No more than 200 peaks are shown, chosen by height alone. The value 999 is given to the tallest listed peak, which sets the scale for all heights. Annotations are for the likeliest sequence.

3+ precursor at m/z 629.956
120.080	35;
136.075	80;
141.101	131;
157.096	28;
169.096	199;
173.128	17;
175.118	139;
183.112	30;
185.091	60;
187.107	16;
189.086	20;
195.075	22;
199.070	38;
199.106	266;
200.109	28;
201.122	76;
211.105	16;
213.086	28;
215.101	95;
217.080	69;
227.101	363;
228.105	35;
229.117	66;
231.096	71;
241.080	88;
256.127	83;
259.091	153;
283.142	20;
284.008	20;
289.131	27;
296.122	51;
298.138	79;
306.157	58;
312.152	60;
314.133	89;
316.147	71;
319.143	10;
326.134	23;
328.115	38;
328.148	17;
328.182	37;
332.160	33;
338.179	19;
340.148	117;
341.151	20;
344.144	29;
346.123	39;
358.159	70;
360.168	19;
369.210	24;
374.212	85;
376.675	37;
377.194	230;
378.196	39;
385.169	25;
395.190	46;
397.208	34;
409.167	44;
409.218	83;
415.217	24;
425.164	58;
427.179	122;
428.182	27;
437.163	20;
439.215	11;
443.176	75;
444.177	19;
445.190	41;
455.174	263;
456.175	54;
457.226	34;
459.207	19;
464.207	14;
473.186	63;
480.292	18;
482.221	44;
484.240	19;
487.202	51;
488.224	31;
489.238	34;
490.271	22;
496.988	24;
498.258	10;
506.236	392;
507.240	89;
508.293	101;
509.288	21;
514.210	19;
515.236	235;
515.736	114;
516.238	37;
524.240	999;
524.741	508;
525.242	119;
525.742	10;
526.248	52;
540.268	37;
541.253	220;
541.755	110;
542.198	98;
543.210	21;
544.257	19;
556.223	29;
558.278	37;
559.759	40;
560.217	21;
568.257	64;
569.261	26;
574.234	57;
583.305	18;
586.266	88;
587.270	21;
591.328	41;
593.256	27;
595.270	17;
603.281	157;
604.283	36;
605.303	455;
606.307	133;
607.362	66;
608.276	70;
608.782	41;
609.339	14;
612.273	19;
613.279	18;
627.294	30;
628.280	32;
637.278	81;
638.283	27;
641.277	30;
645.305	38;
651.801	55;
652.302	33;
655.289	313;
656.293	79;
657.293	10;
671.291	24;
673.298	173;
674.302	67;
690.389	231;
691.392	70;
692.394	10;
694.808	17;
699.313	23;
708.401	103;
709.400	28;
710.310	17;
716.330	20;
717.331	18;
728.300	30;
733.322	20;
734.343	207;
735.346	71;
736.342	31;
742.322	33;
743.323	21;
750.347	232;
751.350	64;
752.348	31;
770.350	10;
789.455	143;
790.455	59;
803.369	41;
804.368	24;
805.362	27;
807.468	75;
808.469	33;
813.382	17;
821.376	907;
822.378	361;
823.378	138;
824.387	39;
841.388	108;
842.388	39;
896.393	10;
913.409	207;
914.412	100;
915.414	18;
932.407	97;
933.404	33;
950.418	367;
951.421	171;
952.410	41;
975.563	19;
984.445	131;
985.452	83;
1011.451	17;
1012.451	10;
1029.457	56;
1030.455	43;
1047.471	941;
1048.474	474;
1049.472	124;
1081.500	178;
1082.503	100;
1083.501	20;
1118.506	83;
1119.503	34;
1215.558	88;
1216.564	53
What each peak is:
y1 175.118
y2 306.157
y3 377.194
y4 506.236
y5 605.303
y6 734.343
y7 821.376
y8 950.418
y9 1047.471
y9 2+ 524.240
y10 1118.506
y10 2+ 559.759
y11 1215.558
y12 2+ 651.801
b2 259.091
b3 358.159
b4 473.186
b5 586.266
b6 673.298
b7 770.350
b8 841.388
y2-NH3 289.131
y3-NH3 360.168
y4-H2O 488.224
y6-H2O 716.330
y7-H2O 803.369
y8-H2O 932.407
y9-H2O 1029.457
y9-H2O 2+ 515.236
b2-H2O 241.080
b3-H2O 340.148
b4-H2O 455.174
b5-H2O 568.257
b6-H2O 655.289
a2 231.096
a4 445.190
a6 645.305
PA-CO internal 141.101
SP-CO internal 157.096
PA internal 169.096
LS-CO internal 173.128
LS-H2O internal 183.112
SP internal 185.091
VD-CO internal 187.107
ES-CO internal 189.086
ES-H2O internal 199.070
PE-CO internal 199.106
LS internal 201.122
EV-H2O internal 211.105
VD internal 215.101
ES internal 217.080
PE internal 227.101
EV internal 229.117
SPA internal 256.127
PES-H2O internal 296.122
APE internal 298.138
PES internal 314.133
DLS internal 316.147
EVD-H2O internal 326.134
VDL internal 328.182
EVD internal 344.144
ESE internal 346.123
LSPA internal 369.210
APES internal 385.169
PAPE internal 395.190
VDLS internal 415.217
PESE internal 443.176
EVDL internal 457.226
PAPES internal 482.221
PE-CO internal isotope 200.109
PE internal isotope 228.105
b3-H2O isotope 341.151
y3 isotope 378.196
PESE internal isotope 444.177
b4-H2O isotope 456.175
y4 isotope 507.240
y9-H2O 2+ isotope 515.736
y9-H2O 2+ 2nd isotope 516.238
y9 2+ isotope 524.741
y9 2+ 2nd isotope 525.242
y9 2+ 3rd isotope 525.742
b5-H2O isotope 569.261
b5 isotope 587.270
y5 isotope 606.307
y12 2+ isotope 652.302
b6-H2O isotope 656.293
b6-H2O 2nd isotope 657.293
b6 isotope 674.302
y6-H2O isotope 717.331
y6 isotope 735.346
y7-H2O isotope 804.368
y7 isotope 822.378
y7 2nd isotope 823.378
y7 3rd isotope 824.387
b8 isotope 842.388
y8-H2O isotope 933.404
y8 isotope 951.421
y9-H2O isotope 1030.455
y9 isotope 1048.474
y9 2nd isotope 1049.472
y10 isotope 1119.503
y11 isotope 1216.564
Putative peptide: EEVDLSPAPESEVEAMR (confidence 0.99)
Elemental formula: C78H126N20O32S; Theoretical neutral mass: 1886.8568 Da; Explained intensity: 72%; Protein match: Protein AAR2 homolog (AAR2, Q9Y312); Protein's organism: Homo sapiens; Neutral mass: 1886.846 Da

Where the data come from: This sample is of Homo sapiens origin. The protein sample was treated with trypsin for digestion. The experiment used HCD for fragmentation.